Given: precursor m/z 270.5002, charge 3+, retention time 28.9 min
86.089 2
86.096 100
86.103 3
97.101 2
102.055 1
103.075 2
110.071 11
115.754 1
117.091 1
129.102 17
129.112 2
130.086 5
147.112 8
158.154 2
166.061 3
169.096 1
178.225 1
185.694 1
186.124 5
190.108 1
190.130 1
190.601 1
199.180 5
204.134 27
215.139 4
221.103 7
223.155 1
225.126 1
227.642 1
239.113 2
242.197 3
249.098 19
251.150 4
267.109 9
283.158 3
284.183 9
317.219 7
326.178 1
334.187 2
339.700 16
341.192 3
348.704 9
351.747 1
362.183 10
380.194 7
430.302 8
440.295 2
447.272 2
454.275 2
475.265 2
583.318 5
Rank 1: IEHLIGK (0.99)
Mods: none; Mass error: -2.4 ppm; Matched intensity: 82%; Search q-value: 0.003; Residues whose order the peaks leave open: none
Fragment annotation: [(86.096, "imm L/I"), (102.055, "imm E"), (110.071, "imm H"), (129.102, "y1-H2O"), (130.086, "y1-NH3"), (147.112, "y1"), (186.124, "y2-H2O"), (190.601, "b3(2+)"), (204.134, "y2"), (215.139, "a2"), (223.155, "int. HL-CO"), (225.126, "b2-H2O"), (239.113, "int. EH-CO"), (249.098, "int. EH-H2O"), (251.150, "int. HL"), (267.109, "int. EH"), (284.183, "y5(2+)"), (317.219, "y3"), (339.700, "y6-H2O(2+)"), (348.704, "y6(2+)"), (362.183, "b3-H2O"), (380.194, "b3"), (430.302, "y4"), (475.265, "b4-H2O")]

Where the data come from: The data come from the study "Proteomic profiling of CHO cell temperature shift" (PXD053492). The analysed material came from Cricetulus griseus. Sample conditions: strain: CHO-K1 (monoclonal antibody producing); material: cells; medium: SFM-II; treatment: 37 °C (no shift). enzyme=trypsin. Instrument used: Orbitrap Eclipse. Fragmentation used: HCD.